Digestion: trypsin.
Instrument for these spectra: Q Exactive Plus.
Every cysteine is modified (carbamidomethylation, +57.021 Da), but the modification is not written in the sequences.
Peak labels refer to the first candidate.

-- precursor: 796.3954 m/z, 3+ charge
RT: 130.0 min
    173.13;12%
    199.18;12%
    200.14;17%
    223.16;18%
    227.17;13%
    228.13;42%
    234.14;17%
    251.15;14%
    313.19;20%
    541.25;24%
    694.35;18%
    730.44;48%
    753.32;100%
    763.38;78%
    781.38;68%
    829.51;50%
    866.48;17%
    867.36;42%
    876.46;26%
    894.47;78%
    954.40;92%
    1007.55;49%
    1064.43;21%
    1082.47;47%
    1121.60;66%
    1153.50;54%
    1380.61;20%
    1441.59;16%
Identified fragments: int II-CO (199.18), int NL-CO (200.14), a2 (223.16), int II (227.17), int NL (228.13), b2 (251.15), int LAQ (313.19), y4 (541.25), b6 (694.35), y6 (753.32), b7-H2O (763.38), b7 (781.38), a8 (866.48), y7 (867.36), b8-H2O (876.46), b8 (894.47), y8 (954.40), b9 (1007.55), y9-H2O (1064.43), y9 (1082.47), b10 (1121.60), y10 (1153.50), y12 (1380.61)
Best match: HISNLESIINLAQSNPDCAYK
Confidence in the match: 0.99
Close rivals: none found
PTMs: only the fixed ones; Elemental formula: C102H163N29O35S; Monoisotopic mass: 2386.1587 Da; Backbone bonds with an ion: 12 of 20; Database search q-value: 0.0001; Protein match: Glideosome-associated connector (PBANKA_1137800, A0A509APX7); Measured neutral mass: 2386.164 Da